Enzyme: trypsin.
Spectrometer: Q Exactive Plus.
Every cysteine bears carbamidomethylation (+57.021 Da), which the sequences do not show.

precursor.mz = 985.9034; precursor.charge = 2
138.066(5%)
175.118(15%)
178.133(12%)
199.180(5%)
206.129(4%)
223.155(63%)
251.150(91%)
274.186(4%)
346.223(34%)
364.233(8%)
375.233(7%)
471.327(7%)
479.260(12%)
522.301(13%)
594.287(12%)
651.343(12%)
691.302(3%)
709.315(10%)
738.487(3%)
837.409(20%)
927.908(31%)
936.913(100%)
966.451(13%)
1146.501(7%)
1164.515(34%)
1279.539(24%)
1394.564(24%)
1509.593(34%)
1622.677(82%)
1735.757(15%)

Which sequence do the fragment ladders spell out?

Precursor (2+) at m/z 985.9034: neutral mass 1969.792 Da.

y ions, from the C-terminus, starting at water plus a proton (19.018):
y1 175.118: +156.100 = R
y2 274.186: +99.068 = V
y3 375.233: +101.047 = T
y4 522.301: +147.068 = F
y5 651.343: +129.042 = E
y(n) 837.409: +186.066 = a gap that may be W, or A + D, or E + G (this step gives no order)
y(n) 966.451: +129.042 = E
The whole peptide (MH+) lies 1004.35 above the last y ion, matching a gap of unknown composition

b ladder from the N-terminus, baseline proton = 1.007:
b2 251.150: +250.143 = a gap that may be H + L/I (this step gives no order)
b3 364.233: +113.083 = L/I
b4 479.260: +115.027 = D
b5 594.287: +115.027 = D
b6 709.315: +115.028 = D

Joining the ladders at b 709.315 and y 966.451: 296.04 = a gap of unknown composition

Sequence with mass gaps: [250.143]LDDD[296.04]E[186.066]EFTVR. L is written for L/I.

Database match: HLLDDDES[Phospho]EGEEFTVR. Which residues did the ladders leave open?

250.143 Da is HL, whose residues add up to 250.143.
296.04 Da is ES[Phospho], whose residues add up to 296.041.
186.066 Da is GE, whose residues add up to 186.064.
Peptide mass: 1969.794 Da (calculated).

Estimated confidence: 99%
Annotated peaks: 175.118 y1 | 223.155 a2 | 251.150 b2 | 274.186 y2 | 346.223 b3-H2O | 364.233 b3 | 375.233 y3 | 479.260 b4 | 522.301 y4 | 594.287 b5 | 651.343 y5 | 691.302 b6-H2O | 709.315 b6 | 837.409 y7 | 936.913 prec-H3PO4²⁺ | 966.451 y8 | 1164.515 y10-H3PO4 | 1279.539 y11-H3PO4 | 1394.564 y12-H3PO4 | 1509.593 y13-H3PO4 | 1622.677 y14-H3PO4 | 1735.757 y15-H3PO4